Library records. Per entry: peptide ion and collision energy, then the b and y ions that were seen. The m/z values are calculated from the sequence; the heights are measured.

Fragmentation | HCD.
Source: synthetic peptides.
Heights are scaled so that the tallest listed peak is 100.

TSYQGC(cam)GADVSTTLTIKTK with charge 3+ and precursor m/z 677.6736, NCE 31
(147.113 26) y1
(189.087 39) b2
(248.160 19) y2
(352.150 8) b3
(376.255 40) y3
(402.763 5) y7²⁺
(453.287 5) y8²⁺
(480.209 16) b4
(489.340 21) y4
(496.803 10) y9²⁺
(546.337 6) y10²⁺
(590.387 44) y5
(603.851 8) y11²⁺
(639.369 6) y12²⁺
(667.880 23) y13²⁺
(703.471 35) y6
(747.895 27) y14²⁺
(776.406 100) y15²⁺
(804.519 32) y7
(840.435 25) y16²⁺
(905.567 27) y8
(921.967 19) y17²⁺
(940.346 20) b9
(965.483 9) y18²⁺
(992.599 79) y9
(1091.667 18) y10
(1206.694 24) y11
(1277.731 6) y12
(1334.753 14) y13
(1551.805 8) y15

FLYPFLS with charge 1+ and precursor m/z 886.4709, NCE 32
(219.134 22) y2
(261.160 81) b2
(366.202 11) y3
(424.223 8) b3
(463.255 100) y4
(521.276 19) b4
(626.318 23) y5
(668.344 5) b5

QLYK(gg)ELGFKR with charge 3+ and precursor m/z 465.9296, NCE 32
(175.119 18) y1
(225.645 3) y3²⁺
(242.150 2) b2
(254.156 13) y4²⁺
(303.214 10) y2
(310.698 27) y5²⁺
(375.219 6) y6²⁺
(405.213 3) b3
(445.243 2) b6²⁺
(450.282 16) y3
(496.288 16) y7²⁺
(507.304 100) y4
(577.819 27) y8²⁺
(611.335 2) b9²⁺
(620.388 39) y5
(634.362 5) y9²⁺
(749.430 36) y6
(991.568 4) y7

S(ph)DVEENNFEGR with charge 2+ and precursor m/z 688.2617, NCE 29
(175.119 8) y1
(232.140 25) y2
(283.033 4) b2
(361.183 16) y3
(382.101 21) b3
(508.251 18) y4
(622.294 19) y5
(736.337 39) y6
(865.380 65) y7
(994.422 100) y8
(1093.491 5) y9

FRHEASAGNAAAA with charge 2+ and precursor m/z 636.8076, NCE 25
(161.092 6) y2
(232.129 3) y3
(303.166 1) y4
(304.177 2) b2
(428.707 1) b8²⁺
(441.236 1) b3
(485.728 17) b9²⁺
(521.247 76) b10²⁺
(556.765 100) b11²⁺
(570.278 2) b4
(592.284 72) b12²⁺
(632.300 1) y8
(641.315 4) b5
(728.347 2) b6
(799.385 4) b7
(856.406 2) b8
(969.438 1) y11
(970.449 3) b9
(1041.486 5) b10
(1112.523 6) b11

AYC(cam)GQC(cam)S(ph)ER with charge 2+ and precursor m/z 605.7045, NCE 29
(175.119 12) y1
(235.108 34) b2
(304.162 17) y2
(395.138 27) b3
(488.654 70) y7²⁺
(570.186 14) y8²⁺
(631.191 18) y4
(816.271 100) y6
(976.301 47) y7

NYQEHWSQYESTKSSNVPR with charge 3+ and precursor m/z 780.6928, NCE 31
(175.119 15) y1
(272.172 24) y2
(278.114 19) b2
(394.225 7) y7²⁺
(406.172 17) b3
(444.749 7) y8²⁺
(485.283 5) y4
(488.265 16) y9²⁺
(535.215 14) b4
(537.225 8) b8²⁺
(572.315 26) y5
(634.318 16) y11²⁺
(659.347 100) y6
(672.274 6) b5
(741.863 27) y13²⁺
(787.442 29) y7
(834.902 26) y14²⁺
(858.353 16) b6
(888.490 23) y8
(903.432 41) y15²⁺
(967.953 33) y16²⁺
(975.522 29) y9
(1031.983 15) y17²⁺
(1073.443 14) b8
(1104.564 14) y10
(1267.628 11) y11

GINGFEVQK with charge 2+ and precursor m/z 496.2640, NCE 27
(147.113 11) y1
(171.113 31) b2
(275.171 8) y2
(285.156 6) b3
(342.177 2) b4
(374.240 9) y3
(411.211 11) y7²⁺
(503.282 12) y4
(650.351 12) y5
(707.372 39) y6
(717.357 4) b7
(821.415 100) y7

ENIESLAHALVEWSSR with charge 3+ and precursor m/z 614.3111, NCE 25
(175.119 2) y1
(244.093 23) b2
(262.151 4) y2
(268.135 3) y4²⁺
(332.656 3) y5²⁺
(349.183 12) y3
(357.177 5) b3
(382.190 4) y6²⁺
(483.238 2) b9²⁺
(535.262 25) y4
(539.780 1) b10²⁺
(542.780 11) y9²⁺
(578.299 20) y10²⁺
(589.314 2) b11²⁺
(634.841 17) y11²⁺
(653.836 1) b12²⁺
(664.305 33) y5
(678.357 92) y12²⁺
(742.878 100) y13²⁺
(763.373 24) y6
(799.420 52) y14²⁺
(856.442 5) y15²⁺
(876.457 8) y7
(965.469 1) b9
(1078.553 2) b10
(1084.553 3) y9
(1155.591 1) y10
(1177.621 1) b11